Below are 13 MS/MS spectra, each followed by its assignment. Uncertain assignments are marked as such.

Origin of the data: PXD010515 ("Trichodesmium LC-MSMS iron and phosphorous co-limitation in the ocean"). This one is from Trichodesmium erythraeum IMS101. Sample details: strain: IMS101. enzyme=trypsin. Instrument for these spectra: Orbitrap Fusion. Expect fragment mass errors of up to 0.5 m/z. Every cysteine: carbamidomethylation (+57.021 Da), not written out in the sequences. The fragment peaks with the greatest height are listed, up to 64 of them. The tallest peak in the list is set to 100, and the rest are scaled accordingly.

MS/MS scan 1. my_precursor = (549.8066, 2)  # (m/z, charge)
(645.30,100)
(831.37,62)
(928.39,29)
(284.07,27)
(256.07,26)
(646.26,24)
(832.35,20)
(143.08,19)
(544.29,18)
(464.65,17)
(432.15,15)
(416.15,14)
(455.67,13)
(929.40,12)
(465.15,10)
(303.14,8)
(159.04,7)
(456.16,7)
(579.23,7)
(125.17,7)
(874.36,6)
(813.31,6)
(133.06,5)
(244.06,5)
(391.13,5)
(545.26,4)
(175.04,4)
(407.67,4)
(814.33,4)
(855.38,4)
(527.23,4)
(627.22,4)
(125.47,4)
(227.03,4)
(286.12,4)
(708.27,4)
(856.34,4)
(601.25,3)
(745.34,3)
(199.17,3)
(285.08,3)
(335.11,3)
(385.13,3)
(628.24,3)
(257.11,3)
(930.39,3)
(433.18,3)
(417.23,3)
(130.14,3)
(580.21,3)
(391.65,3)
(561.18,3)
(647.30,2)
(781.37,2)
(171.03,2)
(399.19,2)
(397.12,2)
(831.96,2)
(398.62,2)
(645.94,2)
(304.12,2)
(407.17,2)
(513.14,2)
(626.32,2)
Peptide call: GIPWTQLGAR
Certainty: confident, 99%
Mods: none; Calculated mass: 1097.5982 Da; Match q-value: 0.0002; Taxon: Trichodesmium erythraeum; Observed mass: 1097.599 Da
Peak assignments: 175.04 (y1) | 303.14 (y3) | 416.15 (y4) | 544.29 (y5) | 645.30 (y6) | 831.37 (y7) | 928.39 (y8) | 464.65 (y8++) | 171.03 (b2) | 286.12 (y3-NH3) | 399.19 (y4-NH3) | 627.22 (y6-H2O) | 813.31 (y7-H2O) | 455.67 (y8-H2O++) | 143.08 (a2) | 159.04 (imm(W)) | 417.23 (y4 isotope) | 545.26 (y5 isotope) | 929.40 (y8 isotope)

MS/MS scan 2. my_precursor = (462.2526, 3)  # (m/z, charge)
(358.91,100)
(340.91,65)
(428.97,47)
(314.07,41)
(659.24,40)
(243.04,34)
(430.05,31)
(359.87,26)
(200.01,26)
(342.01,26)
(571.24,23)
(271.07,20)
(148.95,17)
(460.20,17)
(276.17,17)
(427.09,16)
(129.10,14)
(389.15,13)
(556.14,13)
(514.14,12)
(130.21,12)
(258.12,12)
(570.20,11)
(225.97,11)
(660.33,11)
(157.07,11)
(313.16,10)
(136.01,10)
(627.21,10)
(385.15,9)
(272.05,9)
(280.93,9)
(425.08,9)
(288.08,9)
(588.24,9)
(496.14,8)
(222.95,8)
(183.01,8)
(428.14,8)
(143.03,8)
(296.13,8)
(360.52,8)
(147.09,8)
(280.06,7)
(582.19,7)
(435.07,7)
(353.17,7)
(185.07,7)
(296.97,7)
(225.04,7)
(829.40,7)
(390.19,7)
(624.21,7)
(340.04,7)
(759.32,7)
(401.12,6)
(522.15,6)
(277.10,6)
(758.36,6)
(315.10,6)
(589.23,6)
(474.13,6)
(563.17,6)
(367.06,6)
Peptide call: NQAIEAVAQALEK
Certainty: confident, 99%
Mods: none; Calculated mass: 1383.7358 Da; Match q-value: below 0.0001; Taxon: Trichodesmium erythraeum; Observed mass: 1383.736 Da
Peak assignments: 147.09 (y1) | 276.17 (y2) | 389.15 (y3) | 460.20 (y4) | 588.24 (y5) | 659.24 (y6) | 758.36 (y7) | 829.40 (y8) | 243.04 (b2) | 427.09 (b4) | 556.14 (b5) | 627.21 (b6) | 129.10 (y1-H2O) | 258.12 (y2-H2O) | 571.24 (y5-NH3) | 225.04 (b2-H2O) | 225.97 (b2-NH3) | 296.13 (b3-H2O) | 314.07 (b3 or b6++) | 660.33 (y6 isotope)

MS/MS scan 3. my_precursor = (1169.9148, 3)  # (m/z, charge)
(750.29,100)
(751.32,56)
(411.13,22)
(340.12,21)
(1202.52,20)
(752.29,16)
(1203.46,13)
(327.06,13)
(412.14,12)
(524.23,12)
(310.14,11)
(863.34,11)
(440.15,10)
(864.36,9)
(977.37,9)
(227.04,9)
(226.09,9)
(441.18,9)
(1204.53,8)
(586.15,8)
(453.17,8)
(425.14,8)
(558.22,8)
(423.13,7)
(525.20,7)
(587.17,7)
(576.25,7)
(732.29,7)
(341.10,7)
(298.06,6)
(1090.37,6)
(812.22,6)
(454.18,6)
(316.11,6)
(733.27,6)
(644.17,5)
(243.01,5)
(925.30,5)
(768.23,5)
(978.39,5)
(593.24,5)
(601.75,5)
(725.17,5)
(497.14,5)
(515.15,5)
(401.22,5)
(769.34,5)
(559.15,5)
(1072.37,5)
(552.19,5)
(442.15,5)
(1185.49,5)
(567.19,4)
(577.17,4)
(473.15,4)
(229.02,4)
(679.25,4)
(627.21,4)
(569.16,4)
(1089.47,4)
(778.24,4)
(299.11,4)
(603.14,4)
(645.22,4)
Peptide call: LDSIANQSLFPDNIYGLESGGNPQNIPELTYK
Certainty: fairly confident, 90%
Mods: none; Calculated mass: 3506.7205 Da; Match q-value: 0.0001; Taxon: Trichodesmium erythraeum; Observed mass: 3506.723 Da
Peak assignments: 310.14 (y2) | 411.13 (y3) | 524.23 (y4) | 327.06 (y5++) | 750.29 (y6) | 863.34 (y7) | 977.37 (y8) | 1202.52 (y10) | 601.75 (y10++) | 229.02 (b2) | 316.11 (b3) | 1089.47 (b10) | 732.29 (y6-H2O) | 1185.49 (y10-NH3) | 298.06 (b3-H2O) | 586.15 (a6) | 751.32 (y6 isotope) | 978.39 (y8 isotope) | 1203.46 (y10 isotope)

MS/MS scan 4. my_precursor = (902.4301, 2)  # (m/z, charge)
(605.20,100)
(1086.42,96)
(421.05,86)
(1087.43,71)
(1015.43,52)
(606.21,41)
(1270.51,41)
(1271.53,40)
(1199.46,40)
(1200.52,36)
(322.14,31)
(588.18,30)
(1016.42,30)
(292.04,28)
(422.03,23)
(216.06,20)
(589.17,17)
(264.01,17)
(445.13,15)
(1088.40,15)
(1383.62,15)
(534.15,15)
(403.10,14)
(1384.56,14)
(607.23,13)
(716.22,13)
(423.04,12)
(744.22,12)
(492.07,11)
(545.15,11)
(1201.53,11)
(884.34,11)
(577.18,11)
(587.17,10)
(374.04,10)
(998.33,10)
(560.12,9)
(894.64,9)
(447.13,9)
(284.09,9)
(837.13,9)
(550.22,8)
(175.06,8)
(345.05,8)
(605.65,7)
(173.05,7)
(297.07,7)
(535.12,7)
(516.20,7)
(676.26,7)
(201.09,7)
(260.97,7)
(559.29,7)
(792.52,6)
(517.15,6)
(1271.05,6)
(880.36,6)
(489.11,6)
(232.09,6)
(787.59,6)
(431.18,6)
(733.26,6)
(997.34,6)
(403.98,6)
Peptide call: CMEIAIANPAQPGEFR
Certainty: confident, 99%
Mods: only the fixed ones; Calculated mass: 1802.8444 Da; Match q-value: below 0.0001; Taxon: Trichodesmium erythraeum; Observed mass: 1802.846 Da
Peak assignments: 175.06 (y1) | 322.14 (y2) | 733.26 (y6) | 1015.43 (y9) | 1086.42 (y10) | 1270.51 (y12) | 1383.62 (y13) | 292.04 (b2) | 421.05 (b3) | 534.15 (b4) | 716.22 (y6-NH3) | 884.34 (y8-NH3) | 997.34 (y9-H2O) | 998.33 (y9-NH3) | 403.10 (b3-H2O) | 516.20 (b4-H2O) | 264.01 (a2) | 577.18 (a5) | 587.17 (b5-H2O or y5-H2O) | 605.20 (y5 or b5) | 1199.46 (y11 or b11) | 422.03 (b3 isotope) | 1016.42 (y9 isotope) | 1087.43 (y10 isotope) | 1384.56 (y13 isotope)

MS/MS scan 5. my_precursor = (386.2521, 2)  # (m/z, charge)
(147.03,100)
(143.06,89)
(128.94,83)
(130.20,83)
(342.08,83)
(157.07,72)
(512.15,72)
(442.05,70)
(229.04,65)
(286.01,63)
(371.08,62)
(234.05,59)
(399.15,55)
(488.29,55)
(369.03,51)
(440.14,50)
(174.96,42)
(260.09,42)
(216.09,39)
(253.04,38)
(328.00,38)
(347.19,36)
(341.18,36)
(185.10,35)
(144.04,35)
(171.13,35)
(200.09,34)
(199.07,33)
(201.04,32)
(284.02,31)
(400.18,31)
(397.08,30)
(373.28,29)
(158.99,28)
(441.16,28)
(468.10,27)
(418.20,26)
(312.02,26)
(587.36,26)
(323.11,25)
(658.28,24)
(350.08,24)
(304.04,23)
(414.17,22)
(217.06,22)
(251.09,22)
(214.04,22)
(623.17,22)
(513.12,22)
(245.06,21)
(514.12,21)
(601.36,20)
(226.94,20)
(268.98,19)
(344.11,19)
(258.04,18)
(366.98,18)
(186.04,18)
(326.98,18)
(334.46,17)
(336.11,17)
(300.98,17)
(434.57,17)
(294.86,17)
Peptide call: LAVDLLK
Certainty: leaning, 70%
Competing matches: AVIDLIK [doubtful, 30%]
Observed mass: 770.490 Da
Peak assignments for the first candidate: 147.03 (y1) | 260.09 (y2) | 373.28 (y3) | 488.29 (y4) | 587.36 (y5) | 658.28 (y6) | 185.10 (b2) | 284.02 (b3) | 399.15 (b4) | 512.15 (b5) | 157.07 (a2) | 513.12 (b5 isotope)

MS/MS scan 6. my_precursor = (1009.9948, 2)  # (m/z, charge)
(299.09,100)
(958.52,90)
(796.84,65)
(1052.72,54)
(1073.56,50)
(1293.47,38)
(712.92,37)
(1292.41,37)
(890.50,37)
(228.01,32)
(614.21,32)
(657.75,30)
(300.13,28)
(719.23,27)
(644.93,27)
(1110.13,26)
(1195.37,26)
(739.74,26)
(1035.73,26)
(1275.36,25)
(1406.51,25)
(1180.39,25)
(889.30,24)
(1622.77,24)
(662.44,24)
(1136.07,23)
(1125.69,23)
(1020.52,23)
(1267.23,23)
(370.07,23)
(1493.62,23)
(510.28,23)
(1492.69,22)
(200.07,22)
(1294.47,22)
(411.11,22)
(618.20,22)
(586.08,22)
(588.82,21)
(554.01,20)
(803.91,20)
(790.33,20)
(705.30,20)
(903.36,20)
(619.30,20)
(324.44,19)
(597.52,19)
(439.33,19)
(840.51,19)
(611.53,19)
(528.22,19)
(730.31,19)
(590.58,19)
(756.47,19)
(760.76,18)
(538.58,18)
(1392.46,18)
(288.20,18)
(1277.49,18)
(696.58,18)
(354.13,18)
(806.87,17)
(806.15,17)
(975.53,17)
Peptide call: AGVAVESINCEVATSNEIR
Certainty: confident, 99%
Mods: only the fixed ones; Calculated mass: 2017.9739 Da; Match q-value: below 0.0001; Taxon: Trichodesmium erythraeum; Observed mass: 2017.975 Da
Peak assignments: 288.20 (y2) | 618.20 (y5) | 719.23 (y6) | 790.33 (y7) | 889.30 (y8) | 1292.41 (y11) | 1492.69 (y13) | 228.01 (b3) | 299.09 (b4) | 614.21 (b7) | 200.07 (a3) | 370.07 (a5) | 1293.47 (y11 isotope) | 1493.62 (y13 isotope)

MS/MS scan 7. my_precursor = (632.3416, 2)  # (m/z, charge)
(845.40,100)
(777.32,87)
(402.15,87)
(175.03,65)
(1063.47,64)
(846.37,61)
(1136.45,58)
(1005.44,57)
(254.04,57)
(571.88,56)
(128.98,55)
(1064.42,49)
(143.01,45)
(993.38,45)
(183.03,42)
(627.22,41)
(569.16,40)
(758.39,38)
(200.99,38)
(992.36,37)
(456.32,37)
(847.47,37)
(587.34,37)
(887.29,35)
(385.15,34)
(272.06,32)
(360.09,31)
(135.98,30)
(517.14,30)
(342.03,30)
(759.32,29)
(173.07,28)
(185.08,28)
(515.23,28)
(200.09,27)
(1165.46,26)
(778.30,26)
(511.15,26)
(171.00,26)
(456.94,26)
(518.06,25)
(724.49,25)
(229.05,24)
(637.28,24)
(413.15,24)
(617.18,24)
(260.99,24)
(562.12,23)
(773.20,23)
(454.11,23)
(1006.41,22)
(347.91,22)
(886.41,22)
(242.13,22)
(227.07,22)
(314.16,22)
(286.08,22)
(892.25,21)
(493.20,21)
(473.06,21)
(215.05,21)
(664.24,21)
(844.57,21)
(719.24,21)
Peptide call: VTAFSMELIPR
Certainty: confident, 99%
Mods: none; Calculated mass: 1262.6693 Da; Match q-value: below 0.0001; Taxon: Trichodesmium erythraeum; Observed mass: 1262.669 Da
Peak assignments: 175.03 (y1) | 385.15 (y3) | 627.22 (y5) | 314.16 (y5++) | 758.39 (y6) | 845.40 (y7) | 992.36 (y8) | 1063.47 (y9) | 200.99 (b2) | 637.28 (b6) | 183.03 (b2-H2O) | 173.07 (a2) | 254.04 (b3-H2O or y2-H2O) | 272.06 (y2 or b3) | 846.37 (y7 isotope) | 1064.42 (y9 isotope)

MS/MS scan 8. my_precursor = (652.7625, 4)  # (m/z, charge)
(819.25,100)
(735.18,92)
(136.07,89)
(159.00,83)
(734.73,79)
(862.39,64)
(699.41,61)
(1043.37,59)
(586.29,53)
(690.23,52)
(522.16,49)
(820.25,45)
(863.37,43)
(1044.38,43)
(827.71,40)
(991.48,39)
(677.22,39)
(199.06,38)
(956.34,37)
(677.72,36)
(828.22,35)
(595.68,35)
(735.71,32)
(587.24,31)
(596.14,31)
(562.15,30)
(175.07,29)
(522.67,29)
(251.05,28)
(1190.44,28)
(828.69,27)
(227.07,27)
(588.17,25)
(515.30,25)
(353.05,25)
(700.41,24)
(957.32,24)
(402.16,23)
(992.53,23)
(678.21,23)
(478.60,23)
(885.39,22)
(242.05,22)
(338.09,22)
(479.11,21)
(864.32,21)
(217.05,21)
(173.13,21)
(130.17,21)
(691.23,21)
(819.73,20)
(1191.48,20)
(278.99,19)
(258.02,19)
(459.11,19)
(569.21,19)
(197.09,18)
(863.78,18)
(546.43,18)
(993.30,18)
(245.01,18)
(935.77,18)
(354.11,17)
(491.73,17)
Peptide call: EDYSEDGSAWDYFSHEQSHYR
Certainty: confident, 99%
Mods: none; Calculated mass: 2607.0211 Da; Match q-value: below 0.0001; Taxon: Trichodesmium erythraeum; Observed mass: 2607.021 Da
Peak assignments: 175.07 (y1) | 338.09 (y2) | 562.15 (y4) | 690.23 (y5) | 819.25 (y6) | 956.34 (y7) | 478.60 (y7++) | 1043.37 (y8) | 522.16 (y8++) | 1190.44 (y9) | 595.68 (y9++) | 677.22 (y10++) | 735.18 (y11++) | 827.71 (y12++) | 863.78 (y13++) | 935.77 (y15++) | 245.01 (b2) | 227.07 (b2-H2O) | 217.05 (a2) | 136.07 (imm(Y)) | 159.00 (imm(W)) | 691.23 (y5 isotope) | 957.32 (y7 isotope) | 1044.38 (y8 isotope) | 1191.48 (y9 isotope)

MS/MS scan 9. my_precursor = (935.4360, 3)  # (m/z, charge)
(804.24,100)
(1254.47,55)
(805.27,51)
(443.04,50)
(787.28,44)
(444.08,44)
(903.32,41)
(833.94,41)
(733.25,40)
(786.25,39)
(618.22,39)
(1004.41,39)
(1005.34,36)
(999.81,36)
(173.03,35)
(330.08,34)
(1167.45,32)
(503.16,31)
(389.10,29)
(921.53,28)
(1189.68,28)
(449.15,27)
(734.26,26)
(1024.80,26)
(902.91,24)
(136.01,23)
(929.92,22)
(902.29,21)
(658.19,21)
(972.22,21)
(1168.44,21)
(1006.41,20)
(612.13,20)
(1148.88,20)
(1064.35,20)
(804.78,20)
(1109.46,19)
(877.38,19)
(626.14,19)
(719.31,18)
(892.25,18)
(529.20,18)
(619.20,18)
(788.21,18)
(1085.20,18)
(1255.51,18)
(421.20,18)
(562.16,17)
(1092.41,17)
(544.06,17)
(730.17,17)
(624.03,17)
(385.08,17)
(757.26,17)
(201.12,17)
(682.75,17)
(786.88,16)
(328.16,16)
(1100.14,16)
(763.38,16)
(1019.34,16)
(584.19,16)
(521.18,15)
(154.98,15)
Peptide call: VTFTPETDFAGPSSISYTVADDNNQK
Certainty: fairly confident, 90%
Mods: none; Calculated mass: 2803.2824 Da; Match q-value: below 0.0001; Taxon: Trichodesmium erythraeum; Observed mass: 2803.286 Da
Peak assignments: 389.10 (y3) | 503.16 (y4) | 618.22 (y5) | 733.25 (y6) | 804.24 (y7) | 903.32 (y8) | 1004.41 (y9) | 1167.45 (y10) | 1254.47 (y11) | 201.12 (b2) | 449.15 (b4) | 1109.46 (b10) | 786.25 (y7-H2O) | 787.28 (y7-NH3) | 330.08 (b3-H2O) | 173.03 (a2) | 421.20 (a4) | 584.19 (y10++ or b11++) | 136.01 (imm(Y)) | 619.20 (y5 isotope) | 788.21 (y7-NH3 isotope) | 1168.44 (y10 isotope) | 1255.51 (y11 isotope)

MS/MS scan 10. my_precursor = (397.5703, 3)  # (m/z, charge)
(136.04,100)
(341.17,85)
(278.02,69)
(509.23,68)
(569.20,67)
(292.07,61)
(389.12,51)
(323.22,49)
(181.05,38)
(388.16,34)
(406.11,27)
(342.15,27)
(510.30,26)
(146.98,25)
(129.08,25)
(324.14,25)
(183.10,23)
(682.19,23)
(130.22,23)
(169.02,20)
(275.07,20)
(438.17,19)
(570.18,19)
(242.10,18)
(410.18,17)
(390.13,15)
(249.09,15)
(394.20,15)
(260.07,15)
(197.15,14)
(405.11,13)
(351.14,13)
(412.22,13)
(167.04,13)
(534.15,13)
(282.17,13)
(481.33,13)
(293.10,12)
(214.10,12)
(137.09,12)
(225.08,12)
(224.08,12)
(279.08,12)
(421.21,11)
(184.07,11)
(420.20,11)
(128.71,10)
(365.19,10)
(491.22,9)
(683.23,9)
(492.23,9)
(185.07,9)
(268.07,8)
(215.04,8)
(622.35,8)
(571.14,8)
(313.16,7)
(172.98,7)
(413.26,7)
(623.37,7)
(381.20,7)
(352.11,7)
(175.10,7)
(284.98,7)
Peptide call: KLVPALYQMK
Certainty: confident, 99%
Mods: none; Calculated mass: 1189.6893 Da; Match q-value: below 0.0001; Taxon: Trichodesmium erythraeum; Observed mass: 1189.689 Da
Peak assignments: 146.98 (y1) | 278.02 (y2) | 406.11 (y3) | 569.20 (y4) | 284.98 (y4++) | 682.19 (y5) | 242.10 (b2) | 341.17 (b3) | 438.17 (b4) | 509.23 (b5) | 622.35 (b6) | 260.07 (y2-H2O) | 388.16 (y3-H2O) | 389.12 (y3-NH3) | 224.08 (b2-H2O) | 225.08 (b2-NH3) | 420.20 (b4-H2O) | 421.21 (b4-NH3) | 491.22 (b5-H2O) | 214.10 (a2) | 313.16 (a3) | 410.18 (a4) | 136.04 (imm(Y)) | 390.13 (y3-NH3 isotope) | 510.30 (b5 isotope) | 570.18 (y4 isotope) | 683.23 (y5 isotope)

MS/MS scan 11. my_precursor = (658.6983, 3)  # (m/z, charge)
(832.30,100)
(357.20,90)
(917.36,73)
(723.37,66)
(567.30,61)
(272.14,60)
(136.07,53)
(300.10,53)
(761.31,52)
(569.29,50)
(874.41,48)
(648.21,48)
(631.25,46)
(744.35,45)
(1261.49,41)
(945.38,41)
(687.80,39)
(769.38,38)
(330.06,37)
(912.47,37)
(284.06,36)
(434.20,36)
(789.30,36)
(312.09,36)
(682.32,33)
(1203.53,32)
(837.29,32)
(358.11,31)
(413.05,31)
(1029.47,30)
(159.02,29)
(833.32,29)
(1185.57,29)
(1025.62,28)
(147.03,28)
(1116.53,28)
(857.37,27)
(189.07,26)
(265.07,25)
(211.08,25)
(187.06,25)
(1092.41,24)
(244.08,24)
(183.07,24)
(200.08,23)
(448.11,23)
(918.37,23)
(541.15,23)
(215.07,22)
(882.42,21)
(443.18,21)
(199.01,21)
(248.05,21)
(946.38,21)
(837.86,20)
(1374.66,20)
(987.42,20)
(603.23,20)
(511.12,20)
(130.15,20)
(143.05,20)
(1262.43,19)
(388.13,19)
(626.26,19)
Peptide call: RVGYAGNGGIFLSDPIPLK
Certainty: confident, 99%
Mods: none; Calculated mass: 1973.0734 Da; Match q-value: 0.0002; Taxon: Trichodesmium erythraeum; Observed mass: 1973.073 Da
Peak assignments: 147.03 (y1) | 357.20 (y3) | 567.30 (y5) | 682.32 (y6) | 769.38 (y7) | 882.42 (y8) | 1029.47 (y9) | 388.13 (b8++) | 832.30 (b9) | 945.38 (b10) | 1092.41 (b11) | 603.23 (b12++) | 136.07 (imm(Y)) | 358.11 (y3 isotope) | 833.32 (b9 isotope) | 946.38 (b10 isotope)

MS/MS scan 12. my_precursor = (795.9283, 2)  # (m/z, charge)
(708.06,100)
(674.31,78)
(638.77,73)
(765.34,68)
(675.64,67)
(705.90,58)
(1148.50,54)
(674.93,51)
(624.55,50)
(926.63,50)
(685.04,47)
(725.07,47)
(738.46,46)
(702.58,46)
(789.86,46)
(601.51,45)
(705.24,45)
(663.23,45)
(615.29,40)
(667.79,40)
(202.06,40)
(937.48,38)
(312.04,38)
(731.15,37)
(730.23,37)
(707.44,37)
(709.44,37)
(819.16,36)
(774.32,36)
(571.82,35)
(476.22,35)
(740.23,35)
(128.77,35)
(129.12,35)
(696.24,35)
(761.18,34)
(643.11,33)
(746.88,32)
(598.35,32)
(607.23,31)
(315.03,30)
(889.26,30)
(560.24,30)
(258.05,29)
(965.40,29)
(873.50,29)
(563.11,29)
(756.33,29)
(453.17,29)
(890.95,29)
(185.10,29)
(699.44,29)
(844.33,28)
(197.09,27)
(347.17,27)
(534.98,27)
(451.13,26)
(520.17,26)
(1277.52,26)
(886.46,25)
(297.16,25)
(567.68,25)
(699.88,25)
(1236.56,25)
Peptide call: NSLKDFLQQEQLK
Certainty: fairly confident, 90%
Mods: none; Calculated mass: 1589.8413 Da; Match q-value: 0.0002; Taxon: Trichodesmium erythraeum; Observed mass: 1589.842 Da
Peak assignments: 886.46 (y7) | 1148.50 (y9) | 638.77 (y10++) | 202.06 (b2) | 315.03 (b3) | 705.24 (b6) | 129.12 (y1-H2O) | 756.33 (y6-NH3) | 185.10 (b2-NH3) | 297.16 (b3-H2O)

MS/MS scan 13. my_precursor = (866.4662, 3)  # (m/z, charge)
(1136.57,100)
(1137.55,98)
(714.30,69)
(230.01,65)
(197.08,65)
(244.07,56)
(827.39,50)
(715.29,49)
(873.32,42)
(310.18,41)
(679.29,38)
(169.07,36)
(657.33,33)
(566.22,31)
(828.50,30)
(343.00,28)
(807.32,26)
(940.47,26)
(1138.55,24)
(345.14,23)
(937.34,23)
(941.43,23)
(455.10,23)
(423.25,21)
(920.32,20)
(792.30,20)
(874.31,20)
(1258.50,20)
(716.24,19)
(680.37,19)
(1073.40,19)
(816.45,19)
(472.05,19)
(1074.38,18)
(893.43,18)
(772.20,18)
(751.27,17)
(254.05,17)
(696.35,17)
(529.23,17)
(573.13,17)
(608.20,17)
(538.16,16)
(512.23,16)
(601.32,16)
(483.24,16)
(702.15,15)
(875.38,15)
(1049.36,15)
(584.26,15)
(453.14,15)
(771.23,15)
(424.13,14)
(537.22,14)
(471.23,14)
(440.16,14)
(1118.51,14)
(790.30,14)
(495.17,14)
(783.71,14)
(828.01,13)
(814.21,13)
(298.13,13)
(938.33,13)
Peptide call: DNLETFNQEGITVPVILGGAALTPK
Certainty: confident, 99%
Mods: none; Calculated mass: 2596.3748 Da; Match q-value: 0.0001; Taxon: Trichodesmium erythraeum; Observed mass: 2596.377 Da
Peak assignments: 244.07 (y2) | 345.14 (y3) | 529.23 (y5) | 657.33 (y7) | 714.30 (y8) | 827.39 (y9) | 940.47 (y10) | 1136.57 (y12) | 230.01 (b2) | 343.00 (b3) | 472.05 (b4) | 573.13 (b5) | 440.16 (y4-H2O) | 512.23 (y5-NH3) | 696.35 (y8-H2O) | 455.10 (b4-NH3) | 702.15 (b6-H2O) | 1073.40 (b9-H2O)